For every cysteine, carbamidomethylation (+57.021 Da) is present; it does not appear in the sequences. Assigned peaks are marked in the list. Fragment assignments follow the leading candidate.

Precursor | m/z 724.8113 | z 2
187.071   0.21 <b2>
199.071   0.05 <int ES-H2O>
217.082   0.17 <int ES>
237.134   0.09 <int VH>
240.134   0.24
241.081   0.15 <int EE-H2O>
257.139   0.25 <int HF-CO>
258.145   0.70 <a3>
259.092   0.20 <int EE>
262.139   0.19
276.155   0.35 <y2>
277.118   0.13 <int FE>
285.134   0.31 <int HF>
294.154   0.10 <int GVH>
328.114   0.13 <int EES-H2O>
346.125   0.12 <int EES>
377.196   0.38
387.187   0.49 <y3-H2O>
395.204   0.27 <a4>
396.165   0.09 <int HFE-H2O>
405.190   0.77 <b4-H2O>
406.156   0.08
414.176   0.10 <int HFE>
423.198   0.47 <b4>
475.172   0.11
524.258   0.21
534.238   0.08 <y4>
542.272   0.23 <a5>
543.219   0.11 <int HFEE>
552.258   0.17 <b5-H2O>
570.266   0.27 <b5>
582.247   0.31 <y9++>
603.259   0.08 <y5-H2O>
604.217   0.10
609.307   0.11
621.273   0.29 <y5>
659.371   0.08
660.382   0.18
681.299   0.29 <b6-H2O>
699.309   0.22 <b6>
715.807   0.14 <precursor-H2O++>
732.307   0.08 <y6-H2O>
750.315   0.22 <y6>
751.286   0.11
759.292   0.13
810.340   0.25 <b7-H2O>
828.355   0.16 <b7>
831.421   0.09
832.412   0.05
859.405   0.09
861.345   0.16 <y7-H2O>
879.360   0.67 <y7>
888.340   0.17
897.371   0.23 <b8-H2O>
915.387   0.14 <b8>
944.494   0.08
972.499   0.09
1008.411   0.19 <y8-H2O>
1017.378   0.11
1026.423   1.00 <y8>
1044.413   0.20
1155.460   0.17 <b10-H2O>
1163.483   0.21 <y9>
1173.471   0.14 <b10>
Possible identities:
- EGVHFEESEEEK	very high, 99%
Modified residues: none
Molecular formula: C61H89N15O26
Theoretical neutral mass: 1447.6103 Da
Precursor error: -1.6 ppm
Intensity explained: 80%
Bonds covered: 8 of 11
Source protein: Heat shock protein 83-1 (LMXM_32_0312, E9B3L2)
Order not shown by the fragments: E1-G2, E11-K12

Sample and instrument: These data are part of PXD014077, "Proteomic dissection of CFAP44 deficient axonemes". The origin of the sample is Leishmania mexicana MHOM/GT/2001/U1103. Experimental condition: strain: MHOM/GT/2001/U1103 Cas9 T7; material: flagellar skeletons (axonemes) of promastigotes; genotype: parental (Cas9 T7); extract: detergent- and salt-insoluble flagellar skeleton fraction. For digestion, trypsin was used. The mass spectrometer used was Q Exactive, with HCD as the fragmentation method.